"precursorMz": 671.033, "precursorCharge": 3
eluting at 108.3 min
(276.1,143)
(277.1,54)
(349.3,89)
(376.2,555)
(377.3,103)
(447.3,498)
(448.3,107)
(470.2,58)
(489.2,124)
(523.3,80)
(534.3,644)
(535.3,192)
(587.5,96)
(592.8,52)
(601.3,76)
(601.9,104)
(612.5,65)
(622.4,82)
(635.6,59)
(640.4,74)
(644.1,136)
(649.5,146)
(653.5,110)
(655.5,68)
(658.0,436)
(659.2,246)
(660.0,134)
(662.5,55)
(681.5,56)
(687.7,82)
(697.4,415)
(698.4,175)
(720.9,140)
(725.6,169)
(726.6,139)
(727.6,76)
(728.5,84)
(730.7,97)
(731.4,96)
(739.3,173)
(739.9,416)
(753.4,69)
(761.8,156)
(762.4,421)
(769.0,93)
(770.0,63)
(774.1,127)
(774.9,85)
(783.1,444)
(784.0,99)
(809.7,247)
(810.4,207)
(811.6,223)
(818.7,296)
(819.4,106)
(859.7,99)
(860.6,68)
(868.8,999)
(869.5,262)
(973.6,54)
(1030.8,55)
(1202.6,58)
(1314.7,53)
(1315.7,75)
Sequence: FQNVADLHLYLYSAK[TMT6plex]
Confidence in the match: 0.99
Mods: a TMT 6/10/11-plex tag on K15
Matched intensity: 56%
Cleavages seen: 10 of 14
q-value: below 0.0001
Source protein: Glycine--tRNA ligase (GARS1, P41250)
Position in protein: 365-379
Protein's organism: Homo sapiens
Order taken from the database: F1-Q2, A5-L7, H8-L9
Matched peaks:
376.2	y1
447.3	y2
534.3	y3
697.4	y4
349.3	y4++
810.4	y5
973.6	y6
612.5	y8++
761.8	y11++
811.6	y12++
868.8	y13++
276.1	b2
489.2	b4
601.3	b10++
1314.7	b11
658.0	b11++
739.3	b12++
783.1	b13++
818.7	b14++
377.3	y1 isotope
448.3	y2 isotope
535.3	y3 isotope
698.4	y4 isotope

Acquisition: Taxonomy: Homo sapiens. Chemoproteomic target identification for a tau-aggregate clearing compound: SH-SY5Y cells were treated with photoaffinity/alkyne probe compounds with or without excess competitor compound, and probe-labelled proteins were enriched and quantified by TMT multiplexing. The study aims to find the protein targets (e.g. ER thioredoxin-domain proteins) that mediate tau aggregate clearance. Sample conditions: strain: SH-SY5Y; material: cell lysate; extract: streptavidin enrichment of probe-labelled proteins. Digestion protease: trypsin. Mass spectrometer Orbitrap Fusion Lumos, fragmentation CID. Fragment masses are of low resolution, good to about 0.5 m/z.